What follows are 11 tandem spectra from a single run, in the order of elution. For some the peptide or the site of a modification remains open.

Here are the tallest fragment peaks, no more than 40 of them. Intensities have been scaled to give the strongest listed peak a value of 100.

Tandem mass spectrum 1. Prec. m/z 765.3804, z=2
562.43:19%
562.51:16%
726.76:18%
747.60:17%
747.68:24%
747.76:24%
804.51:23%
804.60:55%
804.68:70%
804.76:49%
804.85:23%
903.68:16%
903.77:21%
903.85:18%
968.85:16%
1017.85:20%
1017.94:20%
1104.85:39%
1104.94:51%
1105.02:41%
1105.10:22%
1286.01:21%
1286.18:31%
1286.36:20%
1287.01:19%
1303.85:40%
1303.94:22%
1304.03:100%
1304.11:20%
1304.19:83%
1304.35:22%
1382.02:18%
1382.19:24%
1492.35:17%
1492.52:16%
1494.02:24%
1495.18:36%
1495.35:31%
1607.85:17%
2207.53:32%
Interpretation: IIAQSNVNQDENGK
Confidence: highly likely
Runners-up: n/a
Modified residues: none; Bond coverage: 6 of 13; From protein: DNA-directed RNA polymerase subunit beta (rpoB, Q6MRX6)
Fragment ions:
1304.03 y12
804.68 y7
1104.94 y10
1286.01 y12-H2O
903.77 y8
1017.85 y9
562.43 y5
726.76 b7
968.85 b9

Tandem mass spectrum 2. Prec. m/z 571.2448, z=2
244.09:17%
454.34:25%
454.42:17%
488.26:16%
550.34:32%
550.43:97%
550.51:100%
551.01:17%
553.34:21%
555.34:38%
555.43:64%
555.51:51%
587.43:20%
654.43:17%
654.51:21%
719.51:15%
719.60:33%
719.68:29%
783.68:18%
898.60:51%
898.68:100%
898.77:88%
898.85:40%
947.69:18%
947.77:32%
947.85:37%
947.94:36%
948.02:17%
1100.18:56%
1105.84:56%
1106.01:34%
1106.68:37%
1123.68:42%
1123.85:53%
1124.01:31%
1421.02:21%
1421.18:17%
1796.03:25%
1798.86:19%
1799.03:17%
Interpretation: NEDEVTFC(cam)K
Confidence: highly likely
Runners-up: n/a
Modified residues: carbamidomethylation on C8; Bond coverage: 5 of 8; From protein: Methionyl-tRNA formyltransferase (fmt, Q6MTF8)
Fragment ions:
898.68 y7
555.43 y4
454.34 y3
654.51 y5
587.43 b5
783.68 y6
244.09 b2
488.26 b4

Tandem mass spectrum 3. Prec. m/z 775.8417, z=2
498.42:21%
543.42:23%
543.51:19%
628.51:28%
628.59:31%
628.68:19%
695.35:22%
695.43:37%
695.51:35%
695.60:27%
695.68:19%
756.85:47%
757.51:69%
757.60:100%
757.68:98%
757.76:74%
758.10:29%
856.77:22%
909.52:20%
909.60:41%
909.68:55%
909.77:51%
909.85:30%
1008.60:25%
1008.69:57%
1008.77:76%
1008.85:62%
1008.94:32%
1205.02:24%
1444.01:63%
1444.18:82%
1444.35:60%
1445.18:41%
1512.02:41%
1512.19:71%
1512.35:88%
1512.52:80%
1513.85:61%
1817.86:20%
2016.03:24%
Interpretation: GEENIVDVDSC(cam)ASR
Confidence: about even
Runners-up: n/a
Fragment ions:
757.60 b7
1008.77 y9
909.68 y8
695.43 y6
543.42 b5
856.77 b8

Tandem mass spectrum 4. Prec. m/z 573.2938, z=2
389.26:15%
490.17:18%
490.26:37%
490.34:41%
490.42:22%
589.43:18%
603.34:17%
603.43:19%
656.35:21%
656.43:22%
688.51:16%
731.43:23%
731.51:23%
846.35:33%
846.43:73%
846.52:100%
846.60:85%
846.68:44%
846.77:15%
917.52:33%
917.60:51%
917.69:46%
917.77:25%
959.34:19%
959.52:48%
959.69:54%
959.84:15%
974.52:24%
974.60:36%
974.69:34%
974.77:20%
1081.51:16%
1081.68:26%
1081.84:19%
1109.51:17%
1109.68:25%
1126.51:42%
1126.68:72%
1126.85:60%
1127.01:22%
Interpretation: DALDQLTVDR
Confidence: highly likely
Runners-up: n/a
Modified residues: none; Bond coverage: 6 of 9; From protein: Enolase (eno, Q6MTZ2)
Fragment ions:
846.52 y7
959.69 y8
490.34 y4
731.51 y6
656.43 b6
603.43 y5
389.26 y3

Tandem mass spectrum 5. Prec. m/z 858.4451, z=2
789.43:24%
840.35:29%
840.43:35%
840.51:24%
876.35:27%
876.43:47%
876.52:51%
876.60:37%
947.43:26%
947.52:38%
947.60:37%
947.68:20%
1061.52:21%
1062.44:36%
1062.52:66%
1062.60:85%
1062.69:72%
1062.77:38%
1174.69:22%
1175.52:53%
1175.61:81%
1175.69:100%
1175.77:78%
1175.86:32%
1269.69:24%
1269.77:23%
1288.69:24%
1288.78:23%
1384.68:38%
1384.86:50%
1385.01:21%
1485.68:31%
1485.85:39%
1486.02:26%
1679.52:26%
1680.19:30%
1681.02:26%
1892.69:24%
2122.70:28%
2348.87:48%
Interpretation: LANEIIDASNN(deam)IGGSVK
Confidence: about even
Runners-up: LANEIIDASN(deam)NIGGSVK, less likely
Localization is not certain.
From protein: Small ribosomal subunit protein uS7 (rpsG, Q8VMU1)
Fragment ions (first sequence):
1175.69 y12
1062.60 y11
876.52 y9
947.52 y10
840.43 b8
789.43 y8
1269.69 b12
1288.69 y13

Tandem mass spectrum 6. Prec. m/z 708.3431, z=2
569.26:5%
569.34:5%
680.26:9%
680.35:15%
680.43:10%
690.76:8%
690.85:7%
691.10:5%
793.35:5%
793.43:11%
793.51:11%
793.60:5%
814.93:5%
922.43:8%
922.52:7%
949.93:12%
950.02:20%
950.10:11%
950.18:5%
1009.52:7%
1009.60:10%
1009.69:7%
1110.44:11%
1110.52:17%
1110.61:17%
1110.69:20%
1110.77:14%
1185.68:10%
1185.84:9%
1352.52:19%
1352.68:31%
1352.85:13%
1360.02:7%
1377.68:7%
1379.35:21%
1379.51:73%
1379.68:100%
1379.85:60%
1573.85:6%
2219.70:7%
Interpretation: (cam)-FTTSEINDLYR
Confidence: less likely
Runners-up: n/a
Fragment ions:
1110.69 y9
680.35 y5
793.43 y6
1009.60 y8
922.43 y7

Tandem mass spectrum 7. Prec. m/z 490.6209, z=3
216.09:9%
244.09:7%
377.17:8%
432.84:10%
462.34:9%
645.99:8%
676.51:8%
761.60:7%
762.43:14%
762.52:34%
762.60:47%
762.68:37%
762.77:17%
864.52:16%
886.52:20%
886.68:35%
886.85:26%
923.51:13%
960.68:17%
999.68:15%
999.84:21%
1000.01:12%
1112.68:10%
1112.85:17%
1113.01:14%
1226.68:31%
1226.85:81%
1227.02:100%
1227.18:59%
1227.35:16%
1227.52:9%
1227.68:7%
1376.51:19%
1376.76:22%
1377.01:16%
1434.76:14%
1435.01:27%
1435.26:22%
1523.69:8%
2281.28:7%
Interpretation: DQNLIPIYIRPK
Confidence: more likely than not
Runners-up: n/a
Fragment ions:
886.68 y7
1226.68 b10 or y10
999.84 y8
1112.85 y9
216.09 a2
676.51 y5

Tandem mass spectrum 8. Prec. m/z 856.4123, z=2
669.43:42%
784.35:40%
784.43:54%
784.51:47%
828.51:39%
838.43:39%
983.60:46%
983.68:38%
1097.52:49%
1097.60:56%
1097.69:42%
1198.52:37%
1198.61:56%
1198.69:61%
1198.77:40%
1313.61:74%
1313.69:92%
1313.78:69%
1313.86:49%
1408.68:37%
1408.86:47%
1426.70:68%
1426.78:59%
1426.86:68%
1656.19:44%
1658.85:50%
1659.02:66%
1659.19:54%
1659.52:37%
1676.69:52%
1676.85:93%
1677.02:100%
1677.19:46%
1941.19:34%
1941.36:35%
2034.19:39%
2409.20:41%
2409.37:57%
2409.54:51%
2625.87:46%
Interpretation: LD(cam)LDTNQADFEFVK
Confidence: less likely
Runners-up: (cam)-LDLDTNQADFEFVK, less likely
Localization is not certain.
Fragment ions (first sequence):
1313.69 y11
1426.70 y12
1198.69 y10
1097.60 y9
784.43 y6
983.60 y8
669.43 y5

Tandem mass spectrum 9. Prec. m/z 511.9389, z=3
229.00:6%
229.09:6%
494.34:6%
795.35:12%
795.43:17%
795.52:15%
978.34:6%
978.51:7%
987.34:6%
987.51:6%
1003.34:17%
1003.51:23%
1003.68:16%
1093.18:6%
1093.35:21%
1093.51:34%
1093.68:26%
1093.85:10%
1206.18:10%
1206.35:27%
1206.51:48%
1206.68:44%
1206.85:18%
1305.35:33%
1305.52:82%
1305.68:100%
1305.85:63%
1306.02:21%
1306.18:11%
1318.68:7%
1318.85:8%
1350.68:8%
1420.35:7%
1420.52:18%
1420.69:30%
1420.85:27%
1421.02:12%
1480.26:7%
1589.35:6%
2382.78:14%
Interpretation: LDVIDLINDPNHR
Confidence: less likely
Runners-up: n/a
Fragment ions:
1305.68 y11
1206.51 y10
1093.51 y9
1420.69 y12
978.51 y8
229.00 b2

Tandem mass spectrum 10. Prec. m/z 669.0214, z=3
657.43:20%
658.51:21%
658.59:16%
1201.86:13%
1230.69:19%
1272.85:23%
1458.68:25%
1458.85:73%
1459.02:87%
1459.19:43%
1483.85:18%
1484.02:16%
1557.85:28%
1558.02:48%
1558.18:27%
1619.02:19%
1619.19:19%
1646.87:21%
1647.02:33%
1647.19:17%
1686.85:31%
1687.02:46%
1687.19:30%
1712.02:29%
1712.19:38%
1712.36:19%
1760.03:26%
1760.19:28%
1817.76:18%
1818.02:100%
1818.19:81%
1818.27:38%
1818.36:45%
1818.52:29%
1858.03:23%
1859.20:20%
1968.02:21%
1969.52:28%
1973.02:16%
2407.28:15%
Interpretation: (cam)-FADIGEGLTEGTVAEVLVK
Confidence: less likely
Runners-up: n/a
Fragment ions:
1647.02 b16
1712.02 y17-H2O
1760.19 b17
658.51 y6 or y13^2
1230.69 b12-H2O
1484.02 y15-H2O

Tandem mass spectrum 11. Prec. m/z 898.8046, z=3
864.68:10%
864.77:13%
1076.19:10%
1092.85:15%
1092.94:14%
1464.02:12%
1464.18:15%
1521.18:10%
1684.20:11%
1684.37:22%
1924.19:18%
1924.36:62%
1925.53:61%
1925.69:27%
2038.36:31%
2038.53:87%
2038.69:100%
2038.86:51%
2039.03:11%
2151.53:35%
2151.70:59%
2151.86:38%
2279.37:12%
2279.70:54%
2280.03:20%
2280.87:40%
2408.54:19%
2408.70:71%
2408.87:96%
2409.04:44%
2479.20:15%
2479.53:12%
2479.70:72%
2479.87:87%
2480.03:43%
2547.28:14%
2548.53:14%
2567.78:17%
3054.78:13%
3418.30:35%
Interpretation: NTAEQIIIQYGGSVKPSN(deam)IQEYLK
Confidence: less likely
Runners-up: NTAEQIIIQYGGSVKPSNIQ(deam)EYLK, less likely
Localization is not certain.
Fragment ions (first sequence):
2038.53 y18
2479.70 y22
2408.70 y21
2279.70 y20
2151.53 y19
1092.85 y9
1464.18 y13
2548.53 b23
1684.20 y15
1076.19 y19^2
1521.18 y14

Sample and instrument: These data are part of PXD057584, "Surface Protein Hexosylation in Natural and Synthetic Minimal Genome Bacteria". The study covers Mycoplasmoides genitalium G37 and Mycoplasma mycoides subsp. capri str. GM12. Sample details: strain: JCVI-Syn3A; material: membrane-enriched cell fraction; genotype: synthetic minimal genome; medium: SP4 medium with 3 mg/mL maltose; time: stationary phase; extract: trypsin/Lys-C digest, C18 cleanup. The digest was prepared with trypsin. These spectra were measured on LTQ Orbitrap Velos Pro. Fragment masses are of low resolution, good to about 0.5 m/z.